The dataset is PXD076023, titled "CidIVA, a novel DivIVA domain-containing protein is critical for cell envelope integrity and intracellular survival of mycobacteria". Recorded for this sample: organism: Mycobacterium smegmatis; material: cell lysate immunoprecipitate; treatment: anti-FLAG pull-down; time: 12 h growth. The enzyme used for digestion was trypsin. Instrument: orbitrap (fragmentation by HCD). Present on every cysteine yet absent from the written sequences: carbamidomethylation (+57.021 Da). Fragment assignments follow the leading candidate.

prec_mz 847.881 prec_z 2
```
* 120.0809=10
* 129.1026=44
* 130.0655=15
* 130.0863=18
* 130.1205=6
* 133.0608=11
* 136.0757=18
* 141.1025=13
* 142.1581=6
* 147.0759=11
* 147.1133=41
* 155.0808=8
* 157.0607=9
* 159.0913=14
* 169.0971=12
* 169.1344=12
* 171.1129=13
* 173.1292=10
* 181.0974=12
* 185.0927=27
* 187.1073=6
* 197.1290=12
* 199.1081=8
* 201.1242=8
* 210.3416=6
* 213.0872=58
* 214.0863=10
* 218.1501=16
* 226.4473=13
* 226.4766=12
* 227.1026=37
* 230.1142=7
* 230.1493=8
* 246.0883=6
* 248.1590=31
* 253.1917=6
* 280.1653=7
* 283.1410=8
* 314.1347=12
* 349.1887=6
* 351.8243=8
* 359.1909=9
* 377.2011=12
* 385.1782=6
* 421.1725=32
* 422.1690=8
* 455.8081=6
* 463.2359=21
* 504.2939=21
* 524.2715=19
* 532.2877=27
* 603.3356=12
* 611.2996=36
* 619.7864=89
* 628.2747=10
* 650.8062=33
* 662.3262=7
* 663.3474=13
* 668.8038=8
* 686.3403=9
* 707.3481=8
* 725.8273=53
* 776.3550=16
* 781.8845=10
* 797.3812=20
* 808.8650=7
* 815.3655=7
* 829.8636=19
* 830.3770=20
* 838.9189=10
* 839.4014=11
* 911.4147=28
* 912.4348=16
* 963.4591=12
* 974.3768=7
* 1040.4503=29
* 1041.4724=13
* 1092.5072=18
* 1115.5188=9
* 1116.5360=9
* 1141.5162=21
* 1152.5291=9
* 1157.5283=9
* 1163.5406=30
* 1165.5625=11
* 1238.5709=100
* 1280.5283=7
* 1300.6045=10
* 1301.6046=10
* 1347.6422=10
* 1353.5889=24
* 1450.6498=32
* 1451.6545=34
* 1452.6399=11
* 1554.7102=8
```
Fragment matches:
- immonium F, 120.0809
- y1-H2O, 129.1026
- y1-NH3, 130.0863
- y1, 147.1133
- immonium W, 159.0913
- int TP-CO, 171.1129
- int TP-H2O, 181.0974
- int PD-CO, 185.0927
- int TP, 199.1081
- int PD, 213.0872
- b2-H2O, 227.1026
- y2-H2O, 230.1493
- y2, 248.1590
- int TPD, 314.1347
- y3-H2O, 359.1909
- y3, 377.2011
- y4, 524.2715
- y5, 611.2996
- y10++, 619.7864
- int PTENW, 628.2747
- y12++, 725.8273
- y13++, 776.3550
- y6, 797.3812
- y7, 911.4147
- y8, 1040.4503
- y9, 1141.5162
- y10, 1238.5709
- y11, 1353.5889
- y12, 1450.6498
- y12 M+1, 1451.6545
Match: [+42.0106]-TTPDPTENWSFETK - 99%
Modifications: acetylation on the N-terminus; Calculated monoisotopic mass: 1693.7471 Da; Bond coverage: 13 of 13; Observed mass: 1693.747 Da; Residues the ladder does not order: none